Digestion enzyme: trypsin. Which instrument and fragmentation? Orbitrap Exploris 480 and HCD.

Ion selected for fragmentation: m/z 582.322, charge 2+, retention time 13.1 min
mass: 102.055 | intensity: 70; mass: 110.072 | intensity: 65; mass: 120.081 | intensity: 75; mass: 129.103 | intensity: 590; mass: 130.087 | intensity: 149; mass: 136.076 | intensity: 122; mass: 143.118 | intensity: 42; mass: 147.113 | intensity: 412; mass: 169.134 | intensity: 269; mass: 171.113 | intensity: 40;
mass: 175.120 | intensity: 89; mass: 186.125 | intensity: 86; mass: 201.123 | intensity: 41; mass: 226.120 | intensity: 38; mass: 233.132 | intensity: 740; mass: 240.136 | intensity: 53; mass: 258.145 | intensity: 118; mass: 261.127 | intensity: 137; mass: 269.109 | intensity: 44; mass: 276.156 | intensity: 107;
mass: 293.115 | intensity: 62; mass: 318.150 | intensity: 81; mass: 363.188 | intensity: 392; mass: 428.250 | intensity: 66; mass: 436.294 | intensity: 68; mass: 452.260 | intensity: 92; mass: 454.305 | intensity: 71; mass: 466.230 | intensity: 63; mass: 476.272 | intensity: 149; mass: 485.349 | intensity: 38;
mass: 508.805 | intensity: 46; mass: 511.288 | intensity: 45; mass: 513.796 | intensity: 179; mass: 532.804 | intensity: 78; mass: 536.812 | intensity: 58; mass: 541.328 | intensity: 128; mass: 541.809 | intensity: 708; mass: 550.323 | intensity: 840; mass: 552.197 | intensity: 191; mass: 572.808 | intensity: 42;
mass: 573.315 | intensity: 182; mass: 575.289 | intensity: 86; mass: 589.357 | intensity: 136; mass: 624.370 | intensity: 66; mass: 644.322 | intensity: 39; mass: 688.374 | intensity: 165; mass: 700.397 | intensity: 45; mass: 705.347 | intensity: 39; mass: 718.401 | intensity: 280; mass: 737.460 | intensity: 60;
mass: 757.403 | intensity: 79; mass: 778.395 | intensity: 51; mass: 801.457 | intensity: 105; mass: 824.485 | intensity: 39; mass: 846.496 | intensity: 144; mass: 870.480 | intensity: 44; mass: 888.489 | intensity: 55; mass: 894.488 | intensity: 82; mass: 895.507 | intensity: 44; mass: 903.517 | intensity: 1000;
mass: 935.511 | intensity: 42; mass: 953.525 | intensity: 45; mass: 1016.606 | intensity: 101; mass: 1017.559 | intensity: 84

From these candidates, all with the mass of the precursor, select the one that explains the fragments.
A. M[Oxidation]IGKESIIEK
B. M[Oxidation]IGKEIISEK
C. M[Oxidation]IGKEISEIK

B, which is M[Oxidation]IGKEIISEK. How many b and y ions does each candidate match? 13 for A, 17 for B and 13 for C.

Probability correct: 0.99
Peak labels: 102.055 is imm. E | 129.103 is y1-H2O | 130.087 is y1-NH3 | 143.118 is int IG-CO | 147.113 is y1 | 171.113 is int IG | 186.125 is int GK | 201.123 is int IS | 233.132 is a2 | 258.145 is y2-H2O | 261.127 is b2 | 276.156 is y2 | 318.150 is b3 | 363.188 is y3 | 428.250 is int IGKE | 452.260 is y8^2 | 476.272 is y4 | 508.805 is y9^2 | 511.288 is b5-CH4SO | 550.323 is prec-CH4SO^2 | 573.315 is prec-H2O^2 | 575.289 is b5 | 589.357 is y5 | 624.370 is b6-CH4SO | 688.374 is b6 | 700.397 is y6-H2O | 718.401 is y6 | 737.460 is b7-CH4SO | 801.457 is b7 | 824.485 is b8-CH4SO | 846.496 is y7 | 870.480 is b8-H2O | 888.489 is b8 | 903.517 is y8 | 1016.606 is y9